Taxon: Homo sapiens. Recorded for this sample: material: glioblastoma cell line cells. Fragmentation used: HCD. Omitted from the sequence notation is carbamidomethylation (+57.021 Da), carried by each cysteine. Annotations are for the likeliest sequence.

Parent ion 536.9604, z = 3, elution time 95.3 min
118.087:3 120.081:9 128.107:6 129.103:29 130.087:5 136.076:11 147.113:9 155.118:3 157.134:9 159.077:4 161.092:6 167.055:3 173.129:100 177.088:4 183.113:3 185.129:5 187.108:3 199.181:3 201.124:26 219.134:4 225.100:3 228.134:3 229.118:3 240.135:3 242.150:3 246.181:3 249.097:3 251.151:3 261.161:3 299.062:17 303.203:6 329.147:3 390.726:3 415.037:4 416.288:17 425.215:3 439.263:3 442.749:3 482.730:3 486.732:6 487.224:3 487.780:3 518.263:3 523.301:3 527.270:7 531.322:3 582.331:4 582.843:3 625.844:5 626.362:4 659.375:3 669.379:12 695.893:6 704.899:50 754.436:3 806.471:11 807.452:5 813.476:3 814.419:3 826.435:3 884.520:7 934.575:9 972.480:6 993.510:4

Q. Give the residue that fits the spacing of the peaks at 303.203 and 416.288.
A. Observed 113.085, residue mass 113.084, matched to leucine or isoleucine (L/I).

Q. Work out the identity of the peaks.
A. 147.113 y1, 246.181 y2, 303.203 y3, 416.288 y4, 659.375 y6, 582.331 y10^2, 625.844 y11^2, 201.124 b2, 129.103 y1-H2O, 130.087 y1-NH3, 183.113 b2-H2O, 173.129 a2, 120.081 imm F

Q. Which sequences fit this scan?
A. TVASSTQKFQDLGVK
How sure: 99%

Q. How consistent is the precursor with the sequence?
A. The theoretical value, m/z 536.9579, yields a relative error of +4.6 ppm.